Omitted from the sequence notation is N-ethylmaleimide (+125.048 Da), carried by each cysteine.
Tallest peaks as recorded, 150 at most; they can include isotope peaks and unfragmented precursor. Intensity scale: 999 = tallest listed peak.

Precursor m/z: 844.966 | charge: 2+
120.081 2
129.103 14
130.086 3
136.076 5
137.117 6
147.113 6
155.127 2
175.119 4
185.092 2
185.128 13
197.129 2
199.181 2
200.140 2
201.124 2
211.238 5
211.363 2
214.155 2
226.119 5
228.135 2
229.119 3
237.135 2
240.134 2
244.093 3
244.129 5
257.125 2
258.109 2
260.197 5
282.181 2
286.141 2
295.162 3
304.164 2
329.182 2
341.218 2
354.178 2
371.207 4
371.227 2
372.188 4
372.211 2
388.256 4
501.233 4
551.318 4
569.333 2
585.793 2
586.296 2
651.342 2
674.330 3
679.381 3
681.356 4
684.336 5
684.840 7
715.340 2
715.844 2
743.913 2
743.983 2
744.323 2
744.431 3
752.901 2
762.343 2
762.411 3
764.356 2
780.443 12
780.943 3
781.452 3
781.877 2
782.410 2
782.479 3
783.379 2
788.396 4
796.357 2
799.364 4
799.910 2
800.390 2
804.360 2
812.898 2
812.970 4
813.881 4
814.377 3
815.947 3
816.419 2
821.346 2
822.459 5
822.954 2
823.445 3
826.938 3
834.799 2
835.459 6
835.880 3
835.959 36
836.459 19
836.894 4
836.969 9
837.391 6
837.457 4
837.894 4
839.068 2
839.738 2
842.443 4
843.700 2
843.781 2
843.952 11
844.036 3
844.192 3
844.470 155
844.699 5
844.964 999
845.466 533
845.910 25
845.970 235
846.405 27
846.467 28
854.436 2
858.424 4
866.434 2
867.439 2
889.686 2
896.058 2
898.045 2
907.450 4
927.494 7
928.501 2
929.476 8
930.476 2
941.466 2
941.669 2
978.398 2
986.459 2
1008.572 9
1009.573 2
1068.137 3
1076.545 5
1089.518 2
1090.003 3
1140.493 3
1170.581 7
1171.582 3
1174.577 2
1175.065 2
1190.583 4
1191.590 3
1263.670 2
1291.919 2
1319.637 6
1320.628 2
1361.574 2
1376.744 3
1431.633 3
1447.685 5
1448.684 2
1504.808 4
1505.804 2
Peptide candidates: {"EVAQSR[+10.0083]PEVSGLLQR[+10.0083]": 0.99}
Chemical formula: C58[13C]12H121N15[15N]8O24; Share of listed intensity explained: 77%; Backbone bonds with an ion: 7 of 14; Source protein: Phosphatidylinositol-3-phosphatase SAC1 (Sac1, Q9W0I6); Location: 147-161
Fragment assignments:
mz,ion
185.128,y1
201.124,a2
226.119,int(VSG-18)
229.119,b2
244.129,int(VSG)
371.227,int(SGLL)
681.356,b6
752.901,b14^2
780.443,y14^2
780.943,y14^2 M+1
782.479,y7
835.959,precursor-18^2
836.459,precursor-18^2 M+1
836.969,precursor-18^2 M+2
844.964,precursor^2
845.466,precursor^2 M+1
845.970,precursor^2 M+2
846.467,precursor^2 M+3
907.450,b8
1008.572,y9
1009.573,y9 M+1
1263.670,b12
1376.744,b13
1504.808,b14
1505.804,b14 M+1

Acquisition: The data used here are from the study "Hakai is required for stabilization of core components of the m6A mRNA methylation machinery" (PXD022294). Taxon: Drosophila melanogaster. Conditions of this sample: strain: S2R+; material: cells; silac mix: Hakai knockdown (heavy) vs lacZ control knockdown (light), forward. Proteins were proteolysed with trypsin. MS2 spectra: HCD, acquired on Q Exactive Plus.